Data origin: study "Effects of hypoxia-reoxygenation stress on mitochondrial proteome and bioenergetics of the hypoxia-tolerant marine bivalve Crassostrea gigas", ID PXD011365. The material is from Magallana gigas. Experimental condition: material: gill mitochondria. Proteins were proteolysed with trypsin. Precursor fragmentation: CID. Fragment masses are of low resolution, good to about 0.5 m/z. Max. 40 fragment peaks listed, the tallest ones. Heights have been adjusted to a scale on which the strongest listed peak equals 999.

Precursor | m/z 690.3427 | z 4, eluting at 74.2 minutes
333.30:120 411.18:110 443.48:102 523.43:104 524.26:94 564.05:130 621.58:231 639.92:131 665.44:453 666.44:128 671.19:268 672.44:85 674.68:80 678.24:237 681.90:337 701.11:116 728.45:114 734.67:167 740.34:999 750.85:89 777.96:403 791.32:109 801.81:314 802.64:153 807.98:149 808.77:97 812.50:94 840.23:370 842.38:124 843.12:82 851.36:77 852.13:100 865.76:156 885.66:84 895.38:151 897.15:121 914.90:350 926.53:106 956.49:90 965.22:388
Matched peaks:
740.34,y19(3+)
665.44,y6
777.96,y20(3+)
965.22,b17-H2O(2+)
840.23,y22(3+)
801.81,y14(2+)
671.19,y12(2+)
678.24,y18(3+)
621.58,y11(2+)
895.38,y16(2+)
807.98,b14-H2O(2+)
639.92,y17(3+)
564.05,y10(2+)
666.44,y6 iso1
842.38,b7
333.30,y6(2+)
728.45,y13(2+)
411.18,b4-NH3
926.53,y8
812.50,y7
851.36,b15-H2O(2+)
Top hit: QLDAIWDKGEFDVDSLNFPGQVHK
Conf.: 0.99
Also possible: -
Molecular formula: C125H184N32O39 | Monoisotopic mass: 2757.3398 Da | Mass error: +0.7 ppm | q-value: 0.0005 | Observed mass: 2757.342 Da | Order taken from the database: Q1-L2, D3-A4, G9-E10, S15-L16, P19-K24